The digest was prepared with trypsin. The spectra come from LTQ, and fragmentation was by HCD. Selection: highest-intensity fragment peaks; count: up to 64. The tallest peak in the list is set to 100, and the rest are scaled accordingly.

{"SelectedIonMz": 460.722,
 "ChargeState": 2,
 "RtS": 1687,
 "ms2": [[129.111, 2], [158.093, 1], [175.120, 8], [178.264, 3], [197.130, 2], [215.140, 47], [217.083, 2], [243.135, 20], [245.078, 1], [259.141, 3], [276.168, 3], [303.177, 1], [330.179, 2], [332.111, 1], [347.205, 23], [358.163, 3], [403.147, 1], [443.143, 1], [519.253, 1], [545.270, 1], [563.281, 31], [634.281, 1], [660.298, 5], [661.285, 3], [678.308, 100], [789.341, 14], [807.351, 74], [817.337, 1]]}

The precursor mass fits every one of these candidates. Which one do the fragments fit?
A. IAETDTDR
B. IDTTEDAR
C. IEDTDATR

C fits best. Matches (b and y ions) = 2 for A, 2 for B and 8 for C.

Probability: 99%
Fragment matches: y6 at 678.31, y7 at 807.35, a2 at 215.14, y5 at 563.28, y3 at 347.21, b2 at 243.14, y7-H2O at 789.34, y1 at 175.12, y6-H2O at 660.30, y2 at 276.17, y2-NH3 at 259.14, b3 at 358.16, y6-NH3 at 661.29, y3-NH3 at 330.18, internal DT at 217.08, y1-NH3 at 158.09, internal DTDA at 403.15, internal DTD at 332.11, internal ED at 245.08, y5-H2O at 545.27